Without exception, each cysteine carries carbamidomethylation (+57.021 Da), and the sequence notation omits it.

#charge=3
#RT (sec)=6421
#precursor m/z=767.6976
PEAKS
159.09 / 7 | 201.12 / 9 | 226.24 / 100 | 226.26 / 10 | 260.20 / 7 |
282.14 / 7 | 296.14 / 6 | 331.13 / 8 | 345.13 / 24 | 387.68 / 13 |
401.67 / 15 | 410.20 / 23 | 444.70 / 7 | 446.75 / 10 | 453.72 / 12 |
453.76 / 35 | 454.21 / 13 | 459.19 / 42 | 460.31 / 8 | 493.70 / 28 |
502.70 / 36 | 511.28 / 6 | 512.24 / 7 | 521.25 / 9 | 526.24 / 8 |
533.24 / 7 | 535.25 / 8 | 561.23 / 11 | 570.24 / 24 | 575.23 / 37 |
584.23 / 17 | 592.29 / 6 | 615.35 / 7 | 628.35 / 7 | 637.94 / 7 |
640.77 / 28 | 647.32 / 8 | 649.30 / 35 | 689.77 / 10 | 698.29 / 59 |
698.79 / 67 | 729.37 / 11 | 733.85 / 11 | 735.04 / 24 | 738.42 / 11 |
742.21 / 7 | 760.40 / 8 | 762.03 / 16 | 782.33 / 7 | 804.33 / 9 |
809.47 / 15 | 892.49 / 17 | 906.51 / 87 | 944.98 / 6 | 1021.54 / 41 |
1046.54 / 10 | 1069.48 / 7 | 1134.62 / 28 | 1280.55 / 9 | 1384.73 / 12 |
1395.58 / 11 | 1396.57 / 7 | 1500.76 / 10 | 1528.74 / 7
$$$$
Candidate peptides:
1) RNS(+79.97)NHLDSYLDPAFMSLIK [0.99]
Calculated mass: 2300.0661 Da
Matched intensity: 68%
Bonds covered: 11 of 18
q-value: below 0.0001
Order not fixed by the main ion series: R1-H5, F14-M15, S16-L17, I18-K19
Marked peaks: 201.12 (int SL); 260.20 (y2); 296.14 (b5-H3PO4²⁺); 345.13 (b5²⁺); 401.67 (b6²⁺); 410.20 (b7-H3PO4²⁺); 453.76 (y8²⁺); 454.21 (b4-H3PO4); 459.19 (b7²⁺); 460.31 (y4); 493.70 (b8-H2O²⁺); 502.70 (b8²⁺); 511.28 (y9²⁺); 535.25 (b9-H3PO4²⁺); 575.23 (b9-H2O²⁺); 584.23 (b9²⁺); 640.77 (b10²⁺); 647.32 (int PAFMSL); 649.30 (b11-H3PO4²⁺); 689.77 (b11-NH3²⁺); 698.29 (b11²⁺); 698.79 (b11²⁺+i); 735.04 (precursor-H3PO4³⁺); 738.42 (y6); 762.03 (precursor-NH3³⁺); 782.33 (b13²⁺); 809.47 (y7); 906.51 (y8); 1021.54 (y9); 1069.48 (b9-H3PO4); 1134.62 (y10); 1280.55 (b10); 1384.73 (y12); 1395.58 (b11)

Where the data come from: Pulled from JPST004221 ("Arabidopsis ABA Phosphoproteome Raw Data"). The sample analysed here came from Arabidopsis thaliana. The sample was digested using trypsin. These are HCD spectra acquired on Q Exactive.